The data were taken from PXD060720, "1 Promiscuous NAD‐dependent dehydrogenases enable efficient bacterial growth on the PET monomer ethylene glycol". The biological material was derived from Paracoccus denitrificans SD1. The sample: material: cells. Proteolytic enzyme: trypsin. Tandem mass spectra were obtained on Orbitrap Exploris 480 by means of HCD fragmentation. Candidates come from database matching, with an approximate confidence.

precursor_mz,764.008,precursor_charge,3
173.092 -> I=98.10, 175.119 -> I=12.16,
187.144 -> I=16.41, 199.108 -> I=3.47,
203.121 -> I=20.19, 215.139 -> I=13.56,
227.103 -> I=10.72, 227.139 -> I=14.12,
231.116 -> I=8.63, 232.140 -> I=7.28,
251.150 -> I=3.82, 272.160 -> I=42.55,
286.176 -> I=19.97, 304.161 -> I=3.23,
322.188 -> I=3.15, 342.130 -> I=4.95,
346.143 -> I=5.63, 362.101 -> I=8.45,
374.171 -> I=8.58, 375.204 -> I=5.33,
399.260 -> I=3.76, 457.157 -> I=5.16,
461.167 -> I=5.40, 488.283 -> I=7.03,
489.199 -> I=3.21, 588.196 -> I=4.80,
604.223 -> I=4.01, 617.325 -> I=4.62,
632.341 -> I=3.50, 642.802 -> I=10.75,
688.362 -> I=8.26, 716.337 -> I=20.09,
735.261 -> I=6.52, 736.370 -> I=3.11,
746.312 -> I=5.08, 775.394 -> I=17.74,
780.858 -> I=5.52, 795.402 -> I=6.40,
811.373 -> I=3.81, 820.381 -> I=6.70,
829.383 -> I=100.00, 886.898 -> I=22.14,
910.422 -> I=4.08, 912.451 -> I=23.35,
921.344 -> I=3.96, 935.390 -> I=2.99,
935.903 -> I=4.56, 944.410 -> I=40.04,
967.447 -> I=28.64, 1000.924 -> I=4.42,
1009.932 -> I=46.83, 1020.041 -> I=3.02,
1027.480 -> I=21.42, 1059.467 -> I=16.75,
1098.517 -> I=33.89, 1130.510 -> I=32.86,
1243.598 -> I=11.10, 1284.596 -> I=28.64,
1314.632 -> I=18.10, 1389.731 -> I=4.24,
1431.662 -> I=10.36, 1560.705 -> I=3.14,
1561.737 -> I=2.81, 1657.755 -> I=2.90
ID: TAVMDDPEFWADHSAELAER - 99%
Calculated monoisotopic mass: 2289.0008 Da; Bonds covered: 17 of 19; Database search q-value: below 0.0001; Organism: Paracoccus denitrificans; Measured neutral mass: 2289.002 Da; Order not shown by the fragments: T1-A2, L17-A18
Peaks accounted for: 175.119 is y1 +R, 304.161 is y2 +E, 488.283 is y4 +LA, 617.325 is y5 +E, 688.362 is y6 +A, 775.394 is y7 +S, 912.451 is y8 +H, 1027.480 is y9 +D, 1098.517 is y10 +A, 1284.596 is y11 +W, 642.802 is y11(2+), 1431.662 is y12 +F, 716.337 is y12(2+), 1560.705 is y13 +E, 780.858 is y13(2+), 1657.755 is y14 +P, 829.383 is y14(2+), 886.898 is y15(2+) +D, 944.410 is y16(2+) +D, 1009.932 is y17(2+) +M, 1059.467 is y18(2+) +V, 173.092 is b2 +TA, 272.160 is b3 +V, 820.381 is y14-H2O(2+), 935.903 is y16-NH3(2+), 1000.924 is y17-H2O(2+), 199.108 is int. PE-CO, 203.121 is int. VM-CO, 227.103 is int. PE, 231.116 is int. VM, 342.130 is int. DPE, 346.143 is int. VMD, 362.101 is int. MDD, 374.171 is int. PEF, 457.157 is int. DDPE, 461.167 is int. VMDD, 489.199 is int. DPEF, 746.312 is int. PEFWAD
Likely also present: TIALYGDYTLADGR/2 at m/z 764.88, with 215.139 is b2, 232.140 is y2, 286.176 is b3, 399.260 is b4, 795.402 is y7, 910.422 is y8, 967.447 is y9, 1130.510 is y10, 1243.598 is y11, 1314.632 is y12